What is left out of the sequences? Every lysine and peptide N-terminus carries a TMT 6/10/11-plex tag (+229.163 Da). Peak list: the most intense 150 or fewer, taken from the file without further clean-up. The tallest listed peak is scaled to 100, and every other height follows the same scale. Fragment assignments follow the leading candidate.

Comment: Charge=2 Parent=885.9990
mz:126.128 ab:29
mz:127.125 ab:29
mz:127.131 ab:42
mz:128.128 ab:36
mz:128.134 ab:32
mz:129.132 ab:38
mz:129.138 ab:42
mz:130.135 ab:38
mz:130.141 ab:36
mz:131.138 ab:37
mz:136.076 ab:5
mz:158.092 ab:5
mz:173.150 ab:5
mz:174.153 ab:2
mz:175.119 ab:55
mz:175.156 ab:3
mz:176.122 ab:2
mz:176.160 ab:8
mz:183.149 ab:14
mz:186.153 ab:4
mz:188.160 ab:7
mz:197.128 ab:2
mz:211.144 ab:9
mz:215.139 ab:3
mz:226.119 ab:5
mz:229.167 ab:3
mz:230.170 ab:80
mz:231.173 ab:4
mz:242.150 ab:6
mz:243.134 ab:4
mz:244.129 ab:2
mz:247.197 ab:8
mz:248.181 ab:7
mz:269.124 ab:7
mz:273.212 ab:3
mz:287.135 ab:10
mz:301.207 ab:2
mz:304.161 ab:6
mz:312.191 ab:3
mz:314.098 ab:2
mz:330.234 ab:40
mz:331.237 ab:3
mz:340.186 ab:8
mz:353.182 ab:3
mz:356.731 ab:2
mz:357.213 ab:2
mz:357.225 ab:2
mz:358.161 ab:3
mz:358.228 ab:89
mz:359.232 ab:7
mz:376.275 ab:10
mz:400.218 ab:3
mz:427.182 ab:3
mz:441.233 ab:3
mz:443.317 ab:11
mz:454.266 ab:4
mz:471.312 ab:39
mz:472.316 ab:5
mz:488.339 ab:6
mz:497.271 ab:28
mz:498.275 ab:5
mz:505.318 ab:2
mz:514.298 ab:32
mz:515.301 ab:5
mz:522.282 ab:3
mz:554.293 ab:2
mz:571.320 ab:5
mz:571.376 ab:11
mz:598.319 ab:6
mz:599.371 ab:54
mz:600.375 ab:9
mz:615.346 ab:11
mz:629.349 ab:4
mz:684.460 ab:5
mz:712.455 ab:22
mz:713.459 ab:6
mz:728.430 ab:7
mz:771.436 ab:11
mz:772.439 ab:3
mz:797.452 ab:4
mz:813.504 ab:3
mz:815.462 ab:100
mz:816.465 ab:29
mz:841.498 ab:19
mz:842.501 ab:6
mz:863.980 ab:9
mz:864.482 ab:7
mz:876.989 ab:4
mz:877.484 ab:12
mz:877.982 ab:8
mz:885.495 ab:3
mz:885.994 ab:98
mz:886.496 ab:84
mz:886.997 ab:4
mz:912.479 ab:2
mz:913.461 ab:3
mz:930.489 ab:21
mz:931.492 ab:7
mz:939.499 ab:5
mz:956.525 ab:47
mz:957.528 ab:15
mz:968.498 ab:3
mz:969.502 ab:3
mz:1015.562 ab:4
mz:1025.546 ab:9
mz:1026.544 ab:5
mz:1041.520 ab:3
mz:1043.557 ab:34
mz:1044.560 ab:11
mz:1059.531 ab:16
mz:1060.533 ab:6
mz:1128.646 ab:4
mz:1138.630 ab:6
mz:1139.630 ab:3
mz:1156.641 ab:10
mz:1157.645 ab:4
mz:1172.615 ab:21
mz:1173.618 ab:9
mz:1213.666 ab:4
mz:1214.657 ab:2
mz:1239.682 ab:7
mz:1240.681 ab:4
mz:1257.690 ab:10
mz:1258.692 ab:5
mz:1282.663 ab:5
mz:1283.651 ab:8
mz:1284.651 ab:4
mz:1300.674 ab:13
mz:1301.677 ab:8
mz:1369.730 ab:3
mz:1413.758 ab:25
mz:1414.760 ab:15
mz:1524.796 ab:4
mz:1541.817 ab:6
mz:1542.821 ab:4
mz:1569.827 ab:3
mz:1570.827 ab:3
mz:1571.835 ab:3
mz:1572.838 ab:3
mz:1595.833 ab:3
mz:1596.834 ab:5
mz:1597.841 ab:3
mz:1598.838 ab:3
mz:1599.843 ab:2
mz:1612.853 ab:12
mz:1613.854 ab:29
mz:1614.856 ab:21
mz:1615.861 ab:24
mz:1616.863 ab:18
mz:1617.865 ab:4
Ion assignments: reporter = 126.13 | reporter = 127.13 | reporter = 127.13 | reporter = 128.13 | reporter = 128.13 | reporter = 129.13 | reporter = 129.14 | reporter = 130.14 | reporter = 130.14 | reporter = 131.14 | y1-NH3 = 158.09 | y1 = 175.12 | y1 isotope = 176.12 | int PI-CO = 183.15 | int IT-H2O = 197.13 | int PI = 211.14 | int IT = 215.14 | whole tag = 230.17 | whole tag isotope = 231.17 | int LQ = 242.15 | int LE = 243.13 | y2-NH3 = 287.14 | y2 = 304.16 | int ITP = 312.19 | a1 = 330.23 | a1 isotope = 331.24 | int PIE = 340.19 | int LED = 358.16 | b1 = 358.23 | b1 isotope = 359.23 | y3-NH3 = 400.22 | int TPIE = 441.23 | a2 = 443.32 | b2 = 471.31 | b2 isotope = 472.32 | y4-NH3 = 497.27 | y4-NH3 isotope = 498.28 | y4 = 514.30 | y4 isotope = 515.30 | a3 = 571.38 | y5-NH3 = 598.32 | b3 = 599.37 | b3 isotope = 600.38 | y5 = 615.35 | a4 = 684.46 | b4 = 712.46 | b4 isotope = 713.46 | y6 = 728.43 | y7-H2O = 797.45 | a5 = 813.50 | y7 = 815.46 | y7 isotope = 816.47 | b5 = 841.50 | b5 isotope = 842.50 | prec-H2O(2+) = 876.99 | prec-NH3(2+) = 877.48 | prec-NH3(2+) isotope = 877.98 | prec(2+) = 885.99 | prec(2+) isotope = 886.50 | prec(2+) 2nd isotope = 887.00 | y8-H2O = 912.48 | y8-NH3 = 913.46 | y8 = 930.49 | y8 isotope = 931.49 | b6-NH3 = 939.50 | b6 = 956.53 | b6 isotope = 957.53 | a7 = 1015.56 | b7-H2O = 1025.55 | b7-H2O isotope = 1026.54 | y9-H2O = 1041.52 | b7 = 1043.56 | b7 isotope = 1044.56 | y9 = 1059.53 | y9 isotope = 1060.53 | a8 = 1128.65 | b8-H2O = 1138.63 | b8-H2O isotope = 1139.63 | b8 = 1156.64 | b8 isotope = 1157.65 | y10 = 1172.62 | y10 isotope = 1173.62 | b9-H2O = 1239.68 | b9-H2O isotope = 1240.68 | b9 = 1257.69 | b9 isotope = 1258.69 | y11-H2O = 1282.66 | y11-NH3 = 1283.65 | y11-NH3 isotope = 1284.65 | y11 = 1300.67 | y11 isotope = 1301.68 | y12 = 1413.76 | y12 isotope = 1414.76
Sequence: QLQLEDSITPIER
Posterior probability: 0.90
Mods: only the fixed ones
Precursor mass error: +6.1 ppm
Matched intensity: 84%
Backbone bonds with an ion: 11 of 12
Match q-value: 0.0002

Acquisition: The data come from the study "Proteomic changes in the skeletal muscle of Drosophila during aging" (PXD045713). Origin (species): Drosophila melanogaster. Recorded for this sample: run type: fraction series; strain: w1118; material: thorax (skeletal muscle), male; mixed conditions: age 1 week and 8 weeks; fraction: 11. Digestion was done with trypsin. For these measurements the instrument was Orbitrap Fusion and fragmentation was done by HCD.